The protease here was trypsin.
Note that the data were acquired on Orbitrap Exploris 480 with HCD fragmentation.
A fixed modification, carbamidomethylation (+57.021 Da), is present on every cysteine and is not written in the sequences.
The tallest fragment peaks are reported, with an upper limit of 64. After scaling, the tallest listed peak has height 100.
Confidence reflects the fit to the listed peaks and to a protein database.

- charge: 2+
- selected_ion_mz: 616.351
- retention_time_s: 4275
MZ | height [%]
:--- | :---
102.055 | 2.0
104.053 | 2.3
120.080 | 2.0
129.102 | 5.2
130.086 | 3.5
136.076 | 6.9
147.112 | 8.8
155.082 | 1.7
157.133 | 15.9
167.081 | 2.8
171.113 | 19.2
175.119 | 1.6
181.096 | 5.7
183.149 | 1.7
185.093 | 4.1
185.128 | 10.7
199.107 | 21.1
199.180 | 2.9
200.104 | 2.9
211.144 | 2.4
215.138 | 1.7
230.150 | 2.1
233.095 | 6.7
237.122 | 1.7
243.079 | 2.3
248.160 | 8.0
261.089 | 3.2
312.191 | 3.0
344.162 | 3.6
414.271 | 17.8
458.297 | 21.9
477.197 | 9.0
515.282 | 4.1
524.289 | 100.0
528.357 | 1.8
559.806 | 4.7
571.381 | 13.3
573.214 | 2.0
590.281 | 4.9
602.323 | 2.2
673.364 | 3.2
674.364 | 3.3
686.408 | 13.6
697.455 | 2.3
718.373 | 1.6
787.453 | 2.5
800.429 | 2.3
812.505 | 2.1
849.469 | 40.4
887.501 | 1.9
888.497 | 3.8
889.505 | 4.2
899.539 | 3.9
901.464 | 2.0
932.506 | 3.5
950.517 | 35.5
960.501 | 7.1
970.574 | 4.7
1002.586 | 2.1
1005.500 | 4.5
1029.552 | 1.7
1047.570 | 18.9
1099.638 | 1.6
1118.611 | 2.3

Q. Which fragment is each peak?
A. 129.102 -> y1-H2O, 130.086 -> y1-NH3, 136.076 -> imm. Y, 147.112 -> y1, 157.133 -> a2, 171.113 -> int(PT-CO), 181.096 -> int(PT-H2O), 183.149 -> int(LP-CO), 185.128 -> b2, 199.107 -> int(PT), 211.144 -> int(LP), 215.138 -> int(LT), 230.150 -> y2-H2O, 248.160 -> y2, 312.191 -> int(PLT), 458.297 -> y4, 477.197 -> int(PTYD), 515.282 -> y9-H2O++, 524.289 -> y9++, 559.806 -> y10++, 571.381 -> y5, 590.281 -> int(PTYDL), 686.408 -> y6, 849.469 -> y7, 932.506 -> y8-H2O, 950.517 -> y8, 1029.552 -> y9-H2O, 1047.570 -> y9, 1118.611 -> y10

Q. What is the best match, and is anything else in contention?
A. LAPTYDLPLTK [0.99]